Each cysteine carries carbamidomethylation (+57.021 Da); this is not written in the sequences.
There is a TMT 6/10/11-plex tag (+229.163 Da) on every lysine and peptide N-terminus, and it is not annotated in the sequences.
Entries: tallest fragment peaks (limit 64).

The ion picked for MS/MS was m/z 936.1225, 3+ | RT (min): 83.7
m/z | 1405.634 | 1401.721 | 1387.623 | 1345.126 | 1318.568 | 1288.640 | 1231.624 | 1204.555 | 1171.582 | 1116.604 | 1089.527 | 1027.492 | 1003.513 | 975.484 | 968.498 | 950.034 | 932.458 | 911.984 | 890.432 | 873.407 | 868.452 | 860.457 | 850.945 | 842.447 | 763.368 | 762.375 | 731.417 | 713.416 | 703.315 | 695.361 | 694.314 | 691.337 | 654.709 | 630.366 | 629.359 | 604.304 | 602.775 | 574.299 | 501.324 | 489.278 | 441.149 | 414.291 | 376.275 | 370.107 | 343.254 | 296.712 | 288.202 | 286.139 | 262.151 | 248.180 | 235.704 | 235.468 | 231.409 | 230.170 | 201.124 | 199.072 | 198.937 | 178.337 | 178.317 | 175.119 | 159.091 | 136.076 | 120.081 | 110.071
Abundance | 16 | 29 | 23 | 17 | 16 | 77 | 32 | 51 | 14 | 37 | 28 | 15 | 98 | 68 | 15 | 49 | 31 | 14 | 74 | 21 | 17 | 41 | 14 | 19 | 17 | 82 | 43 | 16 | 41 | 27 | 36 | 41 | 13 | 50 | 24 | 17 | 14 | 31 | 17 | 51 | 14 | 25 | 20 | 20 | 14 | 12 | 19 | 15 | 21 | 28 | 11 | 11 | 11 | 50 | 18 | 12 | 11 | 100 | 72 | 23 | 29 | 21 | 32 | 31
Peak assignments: 175.12 y1; 201.12 internal SL; 230.17 whole tag; 262.15 y2; 286.14 internal LGD; 343.25 b1; 414.29 b2; 489.28 y4; 501.32 b3; 604.30 y5; 630.37 b4; 691.34 y6; 731.42 b5; 762.38 y7; 842.45 b6-H2O; 860.46 b6; 873.41 y8-NH3; 890.43 y8; 975.48 b7; 1003.51 y9; 1089.53 b8; 1116.60 y10; 1204.56 b9; 1231.62 y11; 1288.64 y12; 1387.62 b11-H2O; 1405.63 b11
Candidate sequences:
* LASETEDNDNSLGDILQASDNLSR (0.99)
Modifications: only the fixed ones | Precursor mass error: -0.4 ppm | Share of listed intensity explained: 54% | Bonds covered: 21 of 23 | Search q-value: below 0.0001 | Order taken from the database: N10-S11, N21-L22

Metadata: Material from Homo sapiens was analysed. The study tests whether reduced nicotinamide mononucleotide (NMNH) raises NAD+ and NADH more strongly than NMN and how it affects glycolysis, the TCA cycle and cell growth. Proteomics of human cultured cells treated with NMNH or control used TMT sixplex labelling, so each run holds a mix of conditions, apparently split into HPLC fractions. Sample conditions: material: cultured cells. The digest was prepared with trypsin. For these measurements the instrument was Orbitrap Fusion Lumos and fragmentation was done by HCD.